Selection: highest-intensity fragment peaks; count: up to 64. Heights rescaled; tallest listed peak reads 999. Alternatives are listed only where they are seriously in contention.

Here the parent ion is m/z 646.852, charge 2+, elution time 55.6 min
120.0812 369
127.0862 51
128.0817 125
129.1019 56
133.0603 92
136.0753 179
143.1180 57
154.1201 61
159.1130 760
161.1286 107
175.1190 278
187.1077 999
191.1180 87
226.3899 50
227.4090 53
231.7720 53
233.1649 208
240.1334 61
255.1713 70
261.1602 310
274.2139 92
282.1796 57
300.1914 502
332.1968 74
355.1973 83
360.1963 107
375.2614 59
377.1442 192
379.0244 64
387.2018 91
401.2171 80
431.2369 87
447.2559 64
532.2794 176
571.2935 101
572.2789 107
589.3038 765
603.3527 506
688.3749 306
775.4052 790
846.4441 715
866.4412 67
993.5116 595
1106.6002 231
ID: SVLFASVGTAGQR, very strong
Molecular formula: C56H93N17O18
Monoisotopic mass: 1291.6884 Da
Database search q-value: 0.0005
Taxon: Salpingoeca rosetta
Measured neutral mass: 1291.689 Da
Stretches of unproven order: S1-V2, G11-Q12
Fragment matches: 120.0812 imm. F, 159.1130 a2, 175.1190 y1, 187.1077 b2, 233.1649 internal-LF-CO, 261.1602 internal-LF, 282.1796 b3-H2O, 300.1914 b3, 332.1968 internal-LFA, 360.1963 y3, 431.2369 y4, 447.2559 b4, 532.2794 y5, 571.2935 y6-H2O, 572.2789 y6-NH3, 589.3038 y6, 688.3749 y7, 775.4052 y8, 846.4441 y9, 993.5116 y10, 1106.6002 y11

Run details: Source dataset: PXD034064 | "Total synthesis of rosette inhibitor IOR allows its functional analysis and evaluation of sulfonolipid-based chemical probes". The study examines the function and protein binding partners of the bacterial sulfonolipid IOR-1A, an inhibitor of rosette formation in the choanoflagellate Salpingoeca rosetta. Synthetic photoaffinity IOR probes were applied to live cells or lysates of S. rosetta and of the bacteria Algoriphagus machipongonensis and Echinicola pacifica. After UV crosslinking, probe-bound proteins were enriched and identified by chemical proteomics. Peptides were generated by digestion with trypsin.